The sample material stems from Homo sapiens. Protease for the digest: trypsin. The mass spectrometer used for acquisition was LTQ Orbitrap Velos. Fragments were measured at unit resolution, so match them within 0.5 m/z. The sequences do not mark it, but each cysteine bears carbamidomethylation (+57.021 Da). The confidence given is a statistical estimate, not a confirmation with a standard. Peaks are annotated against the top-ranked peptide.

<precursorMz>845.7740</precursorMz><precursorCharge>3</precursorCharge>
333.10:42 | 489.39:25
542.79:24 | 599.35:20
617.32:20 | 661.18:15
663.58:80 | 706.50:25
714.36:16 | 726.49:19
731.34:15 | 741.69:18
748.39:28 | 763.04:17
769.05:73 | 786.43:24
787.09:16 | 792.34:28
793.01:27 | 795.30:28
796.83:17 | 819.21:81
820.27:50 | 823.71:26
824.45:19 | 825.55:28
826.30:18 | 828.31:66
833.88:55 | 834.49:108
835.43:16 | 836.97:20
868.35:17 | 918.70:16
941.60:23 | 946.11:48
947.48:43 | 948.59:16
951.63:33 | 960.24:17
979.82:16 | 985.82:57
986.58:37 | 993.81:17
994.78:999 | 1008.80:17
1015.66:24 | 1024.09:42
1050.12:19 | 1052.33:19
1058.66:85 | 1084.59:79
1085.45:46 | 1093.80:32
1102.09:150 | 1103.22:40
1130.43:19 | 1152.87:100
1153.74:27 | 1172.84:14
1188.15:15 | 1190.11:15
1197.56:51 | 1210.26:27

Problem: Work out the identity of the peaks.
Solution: 489.39 y5, 748.39 y7 +MK, 947.48 y9 +QA, 1084.59 y10 +H, 542.79 y10++, 1197.56 y11 +L, 946.11 y17++, 994.78 y18++ +P, 1058.66 y19++ +K, 1152.87 y21++ +TS, 1024.09 b18++, 1102.09 y20++ or b20++, 948.59 y9 isotope, 1085.45 y10 isotope

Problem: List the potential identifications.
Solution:
* CATSKPAFFAEKLHQAMKGVGTR, 99%

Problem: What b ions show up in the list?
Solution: b18.

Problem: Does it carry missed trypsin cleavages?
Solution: 2, after K12 and K18.

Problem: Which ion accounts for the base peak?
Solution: m/z: 994.78 | Ion: y18++ | Description: the last 18 residues (PAFFAEKLHQAMKGVGTR), charge 2+

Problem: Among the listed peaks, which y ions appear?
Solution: y5, y7, y9, y10, y11, y17, y18, y19 and y21.